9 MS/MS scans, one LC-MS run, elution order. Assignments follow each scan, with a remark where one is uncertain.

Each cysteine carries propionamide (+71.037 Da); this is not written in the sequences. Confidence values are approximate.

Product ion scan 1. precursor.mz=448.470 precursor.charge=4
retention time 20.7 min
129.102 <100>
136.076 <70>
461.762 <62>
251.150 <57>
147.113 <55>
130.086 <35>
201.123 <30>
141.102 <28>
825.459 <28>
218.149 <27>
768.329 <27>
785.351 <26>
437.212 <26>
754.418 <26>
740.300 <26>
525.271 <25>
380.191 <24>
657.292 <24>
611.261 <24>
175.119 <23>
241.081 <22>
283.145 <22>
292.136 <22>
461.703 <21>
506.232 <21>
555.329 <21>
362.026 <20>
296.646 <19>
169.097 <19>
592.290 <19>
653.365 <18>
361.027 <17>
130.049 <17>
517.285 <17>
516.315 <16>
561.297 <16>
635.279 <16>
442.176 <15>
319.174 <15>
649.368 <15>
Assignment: IHEGCEEPATHNALAK (99%)
Matched peaks:
129.102 <100> y1-H2O
136.076 <70> n/a
461.762 <62> y9 2+
251.150 <57> b2
147.113 <55> y1
130.086 <35> y1-NH3
201.123 <30> y2-NH3
141.102 <28> int(PA-CO)
825.459 <28> y8
218.149 <27> y2
768.329 <27> n/a
785.351 <26> n/a
437.212 <26> b4
754.418 <26> y7
740.300 <26> b6
525.271 <25> n/a
380.191 <24> b3
657.292 <24> n/a
611.261 <24> b5
175.119 <23> n/a
241.081 <22> n/a
283.145 <22> n/a
292.136 <22> n/a
461.703 <21> n/a
506.232 <21> n/a
555.329 <21> n/a
362.026 <20> n/a
296.646 <19> n/a
169.097 <19> int(PA)
592.290 <19> n/a
653.365 <18> y6
361.027 <17> n/a
130.049 <17> n/a
517.285 <17> n/a
516.315 <16> y5
561.297 <16> n/a
635.279 <16> n/a
442.176 <15> n/a
319.174 <15> n/a
649.368 <15> n/a

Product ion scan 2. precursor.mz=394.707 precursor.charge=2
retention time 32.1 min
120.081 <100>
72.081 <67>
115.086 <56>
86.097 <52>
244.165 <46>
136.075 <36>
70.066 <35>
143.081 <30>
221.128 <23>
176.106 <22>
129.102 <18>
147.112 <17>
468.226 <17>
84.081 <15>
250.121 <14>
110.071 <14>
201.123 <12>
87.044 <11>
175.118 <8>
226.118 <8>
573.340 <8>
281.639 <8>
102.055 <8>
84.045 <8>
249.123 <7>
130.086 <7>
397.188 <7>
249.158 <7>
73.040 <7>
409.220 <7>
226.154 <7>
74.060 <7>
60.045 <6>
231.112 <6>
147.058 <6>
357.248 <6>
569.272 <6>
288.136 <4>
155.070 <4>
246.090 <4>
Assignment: not identified

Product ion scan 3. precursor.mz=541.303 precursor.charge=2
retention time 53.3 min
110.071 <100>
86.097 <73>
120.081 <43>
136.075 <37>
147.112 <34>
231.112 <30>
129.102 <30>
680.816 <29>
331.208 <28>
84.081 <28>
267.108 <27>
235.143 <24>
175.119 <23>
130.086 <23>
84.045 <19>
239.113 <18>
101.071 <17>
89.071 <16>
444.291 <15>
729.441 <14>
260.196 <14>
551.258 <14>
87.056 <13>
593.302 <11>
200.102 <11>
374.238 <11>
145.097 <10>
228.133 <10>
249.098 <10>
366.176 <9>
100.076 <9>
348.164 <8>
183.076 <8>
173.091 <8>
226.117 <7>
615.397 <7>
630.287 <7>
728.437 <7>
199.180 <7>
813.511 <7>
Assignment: unassigned

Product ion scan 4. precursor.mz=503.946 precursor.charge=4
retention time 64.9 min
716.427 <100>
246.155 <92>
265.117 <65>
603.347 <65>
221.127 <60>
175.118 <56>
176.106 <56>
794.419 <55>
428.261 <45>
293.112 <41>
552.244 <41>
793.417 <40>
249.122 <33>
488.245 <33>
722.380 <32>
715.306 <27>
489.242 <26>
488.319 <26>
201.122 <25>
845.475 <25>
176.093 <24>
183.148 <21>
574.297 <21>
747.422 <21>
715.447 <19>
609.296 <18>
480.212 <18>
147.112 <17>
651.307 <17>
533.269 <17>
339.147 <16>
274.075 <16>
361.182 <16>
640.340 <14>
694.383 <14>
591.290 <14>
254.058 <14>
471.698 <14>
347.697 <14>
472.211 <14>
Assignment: no confident match

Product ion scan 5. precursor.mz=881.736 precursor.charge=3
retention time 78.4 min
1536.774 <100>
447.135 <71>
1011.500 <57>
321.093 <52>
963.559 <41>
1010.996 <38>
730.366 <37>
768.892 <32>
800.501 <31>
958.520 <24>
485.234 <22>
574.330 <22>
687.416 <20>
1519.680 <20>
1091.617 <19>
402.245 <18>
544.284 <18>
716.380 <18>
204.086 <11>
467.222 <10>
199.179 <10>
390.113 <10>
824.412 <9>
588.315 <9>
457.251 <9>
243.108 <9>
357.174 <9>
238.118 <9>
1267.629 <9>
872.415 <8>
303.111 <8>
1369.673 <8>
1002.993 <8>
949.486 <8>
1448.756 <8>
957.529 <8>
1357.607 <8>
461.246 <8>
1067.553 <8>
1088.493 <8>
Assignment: (ac)-MM(ox)CGAPSATQPATAETQHIADQVR (65%); alternatively (ac)-M(ox)MCGAPSATQPATAETQHIADQVR (25%)
Same sequence; the site is what is uncertain.
Matched peaks (first sequence):
1536.774 <100> y14
447.135 <71> n/a
1011.500 <57> y19 2+ M+1
321.093 <52> b2
963.559 <41> n/a
1010.996 <38> y19 2+
730.366 <37> n/a
768.892 <32> y14 2+
800.501 <31> n/a
958.520 <24> n/a
485.234 <22> int(PSATQ)
574.330 <22> n/a
687.416 <20> n/a
1519.680 <20> n/a
1091.617 <19> n/a
402.245 <18> y3
544.284 <18> n/a
716.380 <18> n/a
204.086 <11> n/a
467.222 <10> n/a
199.179 <10> n/a
390.113 <10> n/a
824.412 <9> y15-NH3 2+
588.315 <9> y5
457.251 <9> n/a
243.108 <9> n/a
357.174 <9> int(PSAT)
238.118 <9> n/a
1267.629 <9> y11
872.415 <8> n/a
303.111 <8> int(CGA)
1369.673 <8> n/a
1002.993 <8> n/a
949.486 <8> y8-NH3
1448.756 <8> n/a
957.529 <8> n/a
1357.607 <8> n/a
461.246 <8> n/a
1067.553 <8> y9
1088.493 <8> n/a

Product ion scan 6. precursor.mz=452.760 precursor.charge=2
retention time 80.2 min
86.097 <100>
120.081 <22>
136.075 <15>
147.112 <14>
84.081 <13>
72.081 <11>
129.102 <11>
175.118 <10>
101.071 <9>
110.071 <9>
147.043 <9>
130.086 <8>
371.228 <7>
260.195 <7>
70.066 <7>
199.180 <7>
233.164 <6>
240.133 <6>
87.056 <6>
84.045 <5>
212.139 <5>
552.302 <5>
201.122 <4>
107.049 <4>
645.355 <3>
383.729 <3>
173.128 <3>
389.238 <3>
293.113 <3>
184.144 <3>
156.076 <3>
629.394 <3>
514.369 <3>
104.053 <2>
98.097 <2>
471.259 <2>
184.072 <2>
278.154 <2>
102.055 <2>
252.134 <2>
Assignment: none found

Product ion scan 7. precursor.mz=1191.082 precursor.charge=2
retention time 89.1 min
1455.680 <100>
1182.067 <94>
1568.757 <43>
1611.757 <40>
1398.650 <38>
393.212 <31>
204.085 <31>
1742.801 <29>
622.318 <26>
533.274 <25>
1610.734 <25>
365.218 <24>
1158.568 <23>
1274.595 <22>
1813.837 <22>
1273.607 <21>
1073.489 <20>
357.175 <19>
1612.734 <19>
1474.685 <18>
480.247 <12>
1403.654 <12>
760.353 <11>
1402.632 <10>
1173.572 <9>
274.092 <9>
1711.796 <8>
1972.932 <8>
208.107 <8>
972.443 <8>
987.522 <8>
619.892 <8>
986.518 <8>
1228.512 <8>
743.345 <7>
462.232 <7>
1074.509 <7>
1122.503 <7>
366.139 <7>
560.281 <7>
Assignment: QPALSAACLGPEVTTQYGGQYR (90%)
Matched peaks:
1455.680 <100> y13
1182.067 <94> parent-H2O 2+
1568.757 <43> y14
1611.757 <40> n/a
1398.650 <38> y12
393.212 <31> b4-NH3
204.085 <31> n/a
1742.801 <29> y15
622.318 <26> b7-NH3
533.274 <25> n/a
1610.734 <25> n/a
365.218 <24> n/a
1158.568 <23> n/a
1274.595 <22> n/a
1813.837 <22> y16
1273.607 <21> n/a
1073.489 <20> y9
357.175 <19> n/a
1612.734 <19> n/a
1474.685 <18> n/a
480.247 <12> n/a
1403.654 <12> n/a
760.353 <11> n/a
1402.632 <10> n/a
1173.572 <9> n/a
274.092 <9> n/a
1711.796 <8> n/a
1972.932 <8> n/a
208.107 <8> b2-H2O
972.443 <8> y8
987.522 <8> n/a
619.892 <8> n/a
986.518 <8> n/a
1228.512 <8> n/a
743.345 <7> y6
462.232 <7> n/a
1074.509 <7> n/a
1122.503 <7> n/a
366.139 <7> n/a
560.281 <7> n/a

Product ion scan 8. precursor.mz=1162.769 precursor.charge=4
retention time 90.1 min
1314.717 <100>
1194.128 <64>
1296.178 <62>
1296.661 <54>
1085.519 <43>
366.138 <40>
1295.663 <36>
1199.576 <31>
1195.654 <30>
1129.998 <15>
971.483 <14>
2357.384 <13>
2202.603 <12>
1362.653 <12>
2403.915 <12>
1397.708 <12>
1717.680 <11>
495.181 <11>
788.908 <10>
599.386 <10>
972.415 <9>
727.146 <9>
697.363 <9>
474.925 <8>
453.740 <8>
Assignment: not identified

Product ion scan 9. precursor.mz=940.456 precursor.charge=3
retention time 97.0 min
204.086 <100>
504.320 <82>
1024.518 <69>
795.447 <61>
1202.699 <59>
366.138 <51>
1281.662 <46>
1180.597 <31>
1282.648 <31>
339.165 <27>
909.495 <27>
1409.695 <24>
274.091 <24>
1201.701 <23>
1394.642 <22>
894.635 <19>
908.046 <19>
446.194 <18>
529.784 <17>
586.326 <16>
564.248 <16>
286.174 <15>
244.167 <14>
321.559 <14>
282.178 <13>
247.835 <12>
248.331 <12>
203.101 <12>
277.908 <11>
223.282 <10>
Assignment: unknown

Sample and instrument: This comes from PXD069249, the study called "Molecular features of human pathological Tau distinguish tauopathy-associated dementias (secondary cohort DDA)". The sample derives from Homo sapiens. Sample details: material: brain tissue, Brodmann area 39; extract: sarkosyl-insoluble fraction; clinical group: progressive supranuclear palsy. Cleaved with trypsin. Note that the data were acquired on Q Exactive HF with HCD fragmentation.